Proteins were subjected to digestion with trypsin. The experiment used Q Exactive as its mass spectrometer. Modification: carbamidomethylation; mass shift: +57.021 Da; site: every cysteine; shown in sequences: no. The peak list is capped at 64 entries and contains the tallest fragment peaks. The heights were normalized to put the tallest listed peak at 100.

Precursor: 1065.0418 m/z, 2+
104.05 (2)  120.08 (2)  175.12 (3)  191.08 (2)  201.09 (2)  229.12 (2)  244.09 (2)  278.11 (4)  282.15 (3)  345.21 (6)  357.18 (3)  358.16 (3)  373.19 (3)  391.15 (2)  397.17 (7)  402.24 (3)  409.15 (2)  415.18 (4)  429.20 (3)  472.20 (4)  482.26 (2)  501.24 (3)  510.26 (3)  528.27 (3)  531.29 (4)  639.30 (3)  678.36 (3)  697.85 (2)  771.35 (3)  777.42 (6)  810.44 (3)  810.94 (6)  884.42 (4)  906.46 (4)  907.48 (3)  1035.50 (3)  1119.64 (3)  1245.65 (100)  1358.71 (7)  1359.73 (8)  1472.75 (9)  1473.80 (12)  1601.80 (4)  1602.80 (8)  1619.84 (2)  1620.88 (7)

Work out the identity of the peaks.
{"175.12": "y1", "402.24": "y3", "531.29": "y4", "678.36": "y5", "777.42": "y6", "906.46": "y7", "1035.50": "y8", "1245.65": "y10", "1358.71": "y11", "1472.75": "y12", "1601.80": "y13", "201.09": "b2", "415.18": "b4", "528.27": "b5", "771.35": "b7", "884.42": "b8", "282.15": "b3-18", "397.17": "b4-18", "510.26": "b5-18", "639.30": "b6-18", "229.12": "internal-DL", "244.09": "internal-EN", "357.18": "internal-LEN", "358.16": "internal-DLE", "472.20": "internal-DLEN", "120.08": "immonium F"}

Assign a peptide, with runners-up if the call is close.
EAVDLENIPLEEVFENLR
Conf.: very high, 99%